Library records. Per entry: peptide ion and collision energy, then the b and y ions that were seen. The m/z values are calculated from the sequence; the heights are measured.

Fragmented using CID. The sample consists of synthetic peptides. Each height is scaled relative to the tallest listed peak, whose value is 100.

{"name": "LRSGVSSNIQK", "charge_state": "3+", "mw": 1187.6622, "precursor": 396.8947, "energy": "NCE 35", "peaks": [[338.685, 100, "y6^2"], [513.314, 96, "b5"], [521.786, 62, "b10^2"], [257.161, 38, "b5^2"], [676.362, 35, "y6"], [589.330, 27, "y5"], [502.298, 25, "y4"], [457.756, 24, "b9^2"], [300.677, 23, "b6^2"], [147.113, 17, "y1"], [388.219, 16, "y7^2"], [388.255, 16, "y3"], [295.169, 16, "y5^2"], [600.346, 11, "b6"], [414.246, 9, "b4"], [344.193, 8, "b7^2"], [275.171, 8, "y2"], [460.246, 4, "y9^2"], [270.192, 4, "b2"], [251.653, 3, "y4^2"], [357.224, 2, "b3"], [687.378, 2, "b7"], [801.421, 2, "b8"], [401.214, 2, "b8^2"], [207.627, 1, "b4^2"], [194.631, 1, "y3^2"], [914.505, 1, "b9"], [775.431, 1, "y7"], [832.452, 1, "y8"], [138.089, 1, "y2^2"]]}

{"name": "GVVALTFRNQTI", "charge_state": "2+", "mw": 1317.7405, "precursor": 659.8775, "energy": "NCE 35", "peaks": [[594.330, 100, "b11^2"], [879.468, 26, "y7"], [778.421, 21, "y6"], [844.504, 20, "b8"], [1086.605, 18, "b10"], [440.238, 13, "y7^2"], [440.287, 13, "b5"], [631.352, 13, "y5"], [631.367, 13, "y11^2"], [541.334, 12, "b6"], [543.806, 9, "b10^2"], [992.552, 7, "y8"], [327.203, 7, "b4"], [475.251, 7, "y4"], [581.833, 6, "y10^2"], [233.150, 6, "y2"], [958.547, 6, "b9"], [256.166, 4, "b3"], [1063.589, 4, "y9"], [688.403, 3, "b7"], [532.298, 2, "y9^2"], [361.208, 1, "y3"], [1187.653, 1, "b11"], [479.777, 1, "b9^2"], [1162.658, 1, "y10"]]}

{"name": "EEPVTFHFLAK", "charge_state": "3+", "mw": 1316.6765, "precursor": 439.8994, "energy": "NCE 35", "peaks": [[530.303, 100, "y9^2"], [432.242, 89, "y7^2"], [381.719, 12, "y6^2"], [481.777, 5, "y8^2"], [308.184, 3, "y5^2"], [615.361, 2, "y5"], [259.092, 1, "b2"], [478.302, 1, "y4"], [863.477, 1, "y7"], [218.150, 1, "y2"], [586.293, 1, "b10^2"], [420.698, 1, "b7^2"], [147.113, 1, "y1"], [331.234, 1, "y3"], [762.430, 1, "y6"], [356.145, 1, "b3"], [494.232, 1, "b8^2"], [703.330, 1, "b6"], [239.655, 1, "y4^2"], [550.774, 1, "b9^2"], [166.121, 1, "y3^2"], [455.214, 1, "b4"], [987.457, 1, "b8"], [962.546, 1, "y8"]]}

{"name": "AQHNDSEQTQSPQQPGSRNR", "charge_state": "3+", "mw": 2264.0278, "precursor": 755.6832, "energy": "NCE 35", "peaks": [[964.944, 100, "y17^2"], [850.409, 44, "y15^2"], [726.311, 23, "b13^2"], [520.273, 11, "y9^2"], [678.342, 9, "y12^2"], [806.893, 7, "y14^2"], [742.372, 7, "y13^2"], [343.688, 7, "y6^2"], [563.789, 5, "y10^2"], [337.162, 5, "b3"], [566.232, 5, "b5"], [627.819, 4, "y11^2"], [1226.503, 2, "b11"], [407.718, 2, "y7^2"], [451.205, 2, "b4"], [782.306, 2, "b7"], [910.365, 2, "b8"], [1139.471, 2, "b10"], [686.369, 1, "y6"], [653.264, 1, "b6"], [1011.413, 1, "b9"], [1579.673, 1, "b14"], [1039.539, 1, "y9"], [532.295, 1, "y4"], [471.747, 1, "y8^2"], [988.944, 1, "b18^2"], [1451.615, 1, "b13"], [589.316, 1, "y5"], [790.340, 1, "b14^2"], [289.162, 1, "y2"], [1126.571, 1, "y10"], [295.162, 1, "y5^2"], [814.428, 1, "y7"], [942.486, 1, "y8"], [662.282, 1, "b12^2"], [226.106, 1, "b4^2"], [506.210, 1, "b9^2"], [838.867, 1, "b15^2"], [1097.503, 1, "y19^2"], [223.135, 1, "y3^2"], [570.239, 1, "b10^2"], [445.263, 1, "y3"], [455.686, 1, "b8^2"], [1483.736, 1, "y13"], [327.136, 1, "b6^2"], [1733.747, 1, "b16"], [283.620, 1, "b5^2"]]}

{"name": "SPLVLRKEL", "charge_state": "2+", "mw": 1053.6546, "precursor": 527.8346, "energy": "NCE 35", "peaks": [[462.287, 100, "b8^2"], [658.425, 62, "y5"], [484.319, 50, "y8^2"], [757.493, 44, "y6"], [435.792, 37, "y7^2"], [510.329, 26, "b5"], [794.525, 25, "b7"], [298.176, 25, "b3"], [397.245, 24, "b4"], [870.577, 21, "y7"], [545.341, 17, "y4"], [666.430, 11, "b6"], [389.239, 10, "y3"], [379.250, 9, "y6^2"], [185.092, 8, "b2"], [261.145, 2, "y2"], [923.567, 1, "b8"], [967.630, 1, "y8"], [329.716, 1, "y5^2"], [273.174, 1, "y4^2"]]}

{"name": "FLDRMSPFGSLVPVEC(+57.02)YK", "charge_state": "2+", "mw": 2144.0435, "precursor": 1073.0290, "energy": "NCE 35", "peaks": [[1350.688, 100, "b12"], [795.371, 84, "y6"], [885.439, 17, "y15^2"], [1251.619, 12, "b11"], [894.439, 10, "y7"], [470.207, 9, "y3"], [1675.851, 8, "b15"], [1395.698, 8, "y12"], [599.249, 7, "y4"], [1546.809, 6, "b14"], [750.360, 5, "b6"], [994.482, 4, "b8"], [1051.503, 4, "b9"], [1151.577, 4, "y10"], [942.953, 4, "y16^2"], [1138.535, 3, "b10"], [1007.523, 2, "y8"], [1835.882, 2, "b16"], [999.495, 2, "y17^2"], [999.976, 2, "b17^2"], [1482.730, 2, "y13"], [532.288, 2, "b4"], [698.318, 2, "y5"], [698.352, 2, "y12^2"], [663.328, 2, "b5"], [1613.770, 2, "y14"], [1094.555, 1, "y9"], [1998.945, 1, "b17"], [1447.740, 1, "b13"], [1298.645, 1, "y11"], [838.429, 1, "b15^2"], [724.374, 1, "b13^2"], [626.313, 1, "b11^2"], [918.445, 1, "b16^2"], [310.176, 1, "y2"], [576.292, 1, "y10^2"], [847.413, 1, "b7"], [1769.871, 1, "y15"], [526.255, 1, "b9^2"], [376.187, 1, "b3"], [1884.898, 1, "y16"]]}